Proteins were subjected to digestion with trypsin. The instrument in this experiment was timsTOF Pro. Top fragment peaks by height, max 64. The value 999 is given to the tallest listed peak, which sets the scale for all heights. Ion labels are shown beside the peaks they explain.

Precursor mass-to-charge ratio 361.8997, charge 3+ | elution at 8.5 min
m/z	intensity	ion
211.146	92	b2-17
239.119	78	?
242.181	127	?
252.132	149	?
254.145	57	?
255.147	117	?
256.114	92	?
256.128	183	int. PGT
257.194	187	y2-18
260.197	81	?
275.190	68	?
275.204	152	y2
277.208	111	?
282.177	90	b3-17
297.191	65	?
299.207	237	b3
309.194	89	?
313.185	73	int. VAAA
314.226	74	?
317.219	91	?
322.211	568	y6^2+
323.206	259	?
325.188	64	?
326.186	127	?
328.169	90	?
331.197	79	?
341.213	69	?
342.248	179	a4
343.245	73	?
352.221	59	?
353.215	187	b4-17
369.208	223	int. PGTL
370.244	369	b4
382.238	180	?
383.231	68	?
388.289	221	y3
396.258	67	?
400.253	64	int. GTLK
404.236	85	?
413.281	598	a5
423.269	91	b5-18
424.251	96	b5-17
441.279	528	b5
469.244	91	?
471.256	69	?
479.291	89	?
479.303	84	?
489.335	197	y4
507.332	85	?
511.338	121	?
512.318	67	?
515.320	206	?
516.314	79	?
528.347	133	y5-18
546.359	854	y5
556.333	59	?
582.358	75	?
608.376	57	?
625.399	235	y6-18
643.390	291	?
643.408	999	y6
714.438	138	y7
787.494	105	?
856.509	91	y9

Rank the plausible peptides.
KVAAAPGTLKK
Match probability: 0.99
Alternatives: nothing close

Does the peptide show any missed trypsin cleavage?
Cleavage did not occur after K1 and K10; the total is 2.

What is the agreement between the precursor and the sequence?
The expected m/z is 361.9010, making the error -3.6 ppm.

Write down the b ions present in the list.
b3, b4 and b5.

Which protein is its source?
Large ribosomal subunit protein uL30 (rCG_30479, A6JFB7), residues 10 to 20; the same sequence is also encoded elsewhere (other genes: 2).